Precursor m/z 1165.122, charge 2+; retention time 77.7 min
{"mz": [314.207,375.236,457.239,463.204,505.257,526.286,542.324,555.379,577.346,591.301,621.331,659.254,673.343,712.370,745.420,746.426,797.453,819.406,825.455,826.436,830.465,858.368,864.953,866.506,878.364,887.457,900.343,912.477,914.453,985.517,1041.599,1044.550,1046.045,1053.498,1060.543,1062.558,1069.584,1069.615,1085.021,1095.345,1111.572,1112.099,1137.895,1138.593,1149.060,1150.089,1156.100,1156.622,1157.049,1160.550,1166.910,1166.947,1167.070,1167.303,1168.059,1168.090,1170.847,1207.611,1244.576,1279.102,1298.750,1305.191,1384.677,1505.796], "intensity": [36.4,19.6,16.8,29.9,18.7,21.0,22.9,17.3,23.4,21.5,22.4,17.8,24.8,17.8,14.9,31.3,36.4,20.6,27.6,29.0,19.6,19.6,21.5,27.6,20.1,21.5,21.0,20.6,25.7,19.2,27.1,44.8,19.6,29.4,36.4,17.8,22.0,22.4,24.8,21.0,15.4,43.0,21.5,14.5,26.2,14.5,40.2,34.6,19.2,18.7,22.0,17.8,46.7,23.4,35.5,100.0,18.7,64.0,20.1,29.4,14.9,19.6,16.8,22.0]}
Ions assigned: nothing assigned
What it could be: unassigned
Neutral mass: 2328.229 Da

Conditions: Species: Bos taurus. Sample details: material: feces; setting: rewilded free-ranging herd, forest and coastal foraging; extract: microbial cell protein, in-gel tryptic digest. Digestion protease: trypsin. Spectra from timsTOF Pro.